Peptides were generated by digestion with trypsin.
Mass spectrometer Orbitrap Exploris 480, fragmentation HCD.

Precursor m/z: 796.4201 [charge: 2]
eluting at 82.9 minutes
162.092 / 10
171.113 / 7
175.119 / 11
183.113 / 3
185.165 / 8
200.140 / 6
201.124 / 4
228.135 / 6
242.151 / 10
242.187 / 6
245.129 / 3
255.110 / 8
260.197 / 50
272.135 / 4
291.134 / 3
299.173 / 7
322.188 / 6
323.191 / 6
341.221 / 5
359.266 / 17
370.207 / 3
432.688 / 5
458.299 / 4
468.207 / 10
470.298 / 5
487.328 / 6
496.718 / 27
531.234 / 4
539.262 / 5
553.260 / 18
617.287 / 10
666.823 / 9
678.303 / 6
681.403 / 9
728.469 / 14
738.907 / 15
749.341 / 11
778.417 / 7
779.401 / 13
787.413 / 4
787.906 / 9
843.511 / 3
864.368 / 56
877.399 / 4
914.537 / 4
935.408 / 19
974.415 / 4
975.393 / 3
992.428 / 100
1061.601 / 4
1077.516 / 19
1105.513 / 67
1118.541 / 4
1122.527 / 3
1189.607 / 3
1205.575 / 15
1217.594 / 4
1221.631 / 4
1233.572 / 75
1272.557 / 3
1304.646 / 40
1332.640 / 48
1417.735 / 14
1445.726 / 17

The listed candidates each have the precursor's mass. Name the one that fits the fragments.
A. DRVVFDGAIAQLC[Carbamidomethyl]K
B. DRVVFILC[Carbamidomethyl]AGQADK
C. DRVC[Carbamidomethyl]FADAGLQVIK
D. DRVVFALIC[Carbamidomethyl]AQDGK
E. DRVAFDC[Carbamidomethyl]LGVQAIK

The answer is C. Looking at matched b and y ions, we get 4 for A, 5 for B, 25 for C, 5 for D and 10 for E.

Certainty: firm, 99%
Ions assigned: 992.428 = b9, 1233.572 = b11, 1105.513 = b10, 864.368 = b7, 260.197 = y2, 1332.640 = b12, 1304.646 = a12, 496.718 = b9(2+), 935.408 = b8, 1077.516 = a10, 553.260 = b10(2+), 1445.726 = b13, 359.266 = y3, 738.907 = y13(2+), 1205.575 = a11, 728.469 = y7, 1417.735 = a13, 749.341 = b6, 242.151 = int. LQ, 468.207 = b8(2+), 617.287 = b11(2+), 666.823 = b12(2+), 787.906 = precursor-NH3(2+), 255.110 = b2-NH3, 299.173 = int. GLQ, 171.113 = int. GL, 228.135 = int. QV, 242.187 = y2-H2O, 200.140 = int. QV-CO, 487.328 = y4, 678.303 = b5, 432.688 = b7(2+), 470.298 = y4-NH3, 341.221 = int. LQV, 531.234 = b4, 787.413 = precursor-H2O(2+), 272.135 = b2, 1221.631 = y11, 1061.601 = y10, 914.537 = y9, 974.415 = b9-H2O, 370.207 = int. AGLQ, 975.393 = b9-NH3